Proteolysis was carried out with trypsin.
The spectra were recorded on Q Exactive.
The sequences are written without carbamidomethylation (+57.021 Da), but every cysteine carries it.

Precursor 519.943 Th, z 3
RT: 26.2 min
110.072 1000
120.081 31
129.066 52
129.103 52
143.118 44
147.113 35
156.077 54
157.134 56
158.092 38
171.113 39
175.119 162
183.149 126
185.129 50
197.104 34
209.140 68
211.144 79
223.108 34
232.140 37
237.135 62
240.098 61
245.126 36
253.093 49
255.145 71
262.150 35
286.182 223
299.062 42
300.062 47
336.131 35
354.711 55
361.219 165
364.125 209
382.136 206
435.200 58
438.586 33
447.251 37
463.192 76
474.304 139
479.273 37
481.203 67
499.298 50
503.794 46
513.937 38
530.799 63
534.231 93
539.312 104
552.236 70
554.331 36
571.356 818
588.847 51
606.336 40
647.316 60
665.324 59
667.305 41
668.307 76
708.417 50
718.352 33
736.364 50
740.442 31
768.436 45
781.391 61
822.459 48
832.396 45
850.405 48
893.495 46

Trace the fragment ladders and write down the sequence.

From precursor m/z 519.943 and charge 3+, the neutral mass comes to 1556.807 Da.

Starting from water plus a proton (19.018), the y series reads from the C-terminus:
y1 175.119: +156.101 = R
y2 262.150: +87.031 = S
y3 361.219: +99.069 = V
y4 474.304: +113.085 = L/I
y5 571.356: +97.052 = P
y6 708.417: +137.061 = H
y7 822.459: +114.042 = N
y8 893.495: +71.036 = A
From the last y ion to the intact peptide (MH+): 664.32 = a gap of unknown composition

b ladder from the N-terminus, baseline proton = 1.007:
b(n) 382.136: +381.129 = a gap of unknown composition
b(n) 481.203: +99.067 = V
b(n) 552.236: +71.033 = A
b(n) 665.324: +113.088 = L/I
b(n) 736.364: +71.040 = A
b(n) 850.405: +114.041 = N

So far the sequence reads [381.129]VALANHPLVSR, with masses in place of the unread parts. Any L could be I.

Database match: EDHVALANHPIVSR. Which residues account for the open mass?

EDH accounts for the 381.129 gap (calc. 381.128).
Calculated mass 1556.806 Da; observed 1556.807 Da.

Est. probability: 99%
Interpreted peaks: 175.119 -> y1 | 262.150 -> y2 | 361.219 -> y3 | 474.304 -> y4 | 571.356 -> y5 | 286.182 -> y5++ | 708.417 -> y6 | 354.711 -> y6++ | 822.459 -> y7 | 893.495 -> y8 | 447.251 -> y8++ | 503.794 -> y9++ | 539.312 -> y10++ | 588.847 -> y11++ | 438.586 -> y12+++ | 382.136 -> b3 | 481.203 -> b4 | 552.236 -> b5 | 665.324 -> b6 | 736.364 -> b7 | 850.405 -> b8 | 158.092 -> y1-NH3 | 245.126 -> y2-NH3 | 554.331 -> y5-NH3 | 530.799 -> y10-NH3++ | 364.125 -> b3-H2O | 463.192 -> b4-H2O | 534.231 -> b5-H2O | 647.316 -> b6-H2O | 718.352 -> b7-H2O | 832.396 -> b8-H2O | 513.937 -> prec-H2O+++ | 143.118 -> internal-VA-CO | 157.134 -> internal-AL-CO | 171.113 -> internal-VA | 183.149 -> internal-PI-CO | 185.129 -> internal-AL | 209.140 -> internal-HV-CO | 211.144 -> internal-PI | 237.135 -> internal-HV | 253.093 -> internal-DH | 110.072 -> imm. H